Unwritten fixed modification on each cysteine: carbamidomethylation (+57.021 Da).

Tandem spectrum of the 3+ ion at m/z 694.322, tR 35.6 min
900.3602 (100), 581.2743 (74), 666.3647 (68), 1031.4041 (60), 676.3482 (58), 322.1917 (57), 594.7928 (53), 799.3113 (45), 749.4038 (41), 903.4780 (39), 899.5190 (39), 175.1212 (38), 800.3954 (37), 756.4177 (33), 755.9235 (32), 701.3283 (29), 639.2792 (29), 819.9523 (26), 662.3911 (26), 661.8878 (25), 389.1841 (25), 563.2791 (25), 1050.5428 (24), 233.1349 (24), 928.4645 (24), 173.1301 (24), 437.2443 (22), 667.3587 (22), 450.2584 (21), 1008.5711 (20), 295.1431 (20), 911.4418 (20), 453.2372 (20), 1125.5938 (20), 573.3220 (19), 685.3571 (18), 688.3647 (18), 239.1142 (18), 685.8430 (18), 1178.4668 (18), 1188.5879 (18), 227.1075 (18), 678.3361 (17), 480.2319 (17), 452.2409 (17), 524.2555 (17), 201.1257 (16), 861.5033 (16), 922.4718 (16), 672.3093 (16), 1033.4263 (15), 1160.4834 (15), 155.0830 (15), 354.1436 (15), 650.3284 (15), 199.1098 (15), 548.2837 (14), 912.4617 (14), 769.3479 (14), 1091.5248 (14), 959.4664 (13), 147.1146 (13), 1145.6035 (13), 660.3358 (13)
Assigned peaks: 175.1212: y1; 322.1917: y2; 639.2792: y5; 799.3113: y6; 900.3602: y7; 1031.4041: y8; 1178.4668: y9; 749.4038: b7; 903.4780: b9; 452.2409: b9++; 1050.5428: b10
Best candidate: IVHSPTNPGFMTCSDDFR 99%
Modified residues: only the fixed ones | Share of listed intensity explained: 28% | Cleavages seen: 8 of 17 | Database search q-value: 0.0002 | Source protein: Cleavage stimulation factor subunit 1 (CSTF1, Q05048) | Location: 403-420 | Neutral mass: 2079.944 Da | Termini: one end was not made by the enzyme | Residues whose order the peaks leave open: I1-N7, P8-G9, S14-D16

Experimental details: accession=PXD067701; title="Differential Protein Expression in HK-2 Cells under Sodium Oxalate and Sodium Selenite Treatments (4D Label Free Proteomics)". Material from Homo sapiens was analysed. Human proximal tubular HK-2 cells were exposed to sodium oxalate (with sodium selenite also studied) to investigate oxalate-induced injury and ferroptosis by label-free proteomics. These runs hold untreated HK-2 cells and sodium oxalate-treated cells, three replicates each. Conditions of this sample: strain: HK-2; material: cells. Peptides were generated by digestion with trypsin. Data were collected with HCD fragmentation on Q Exactive.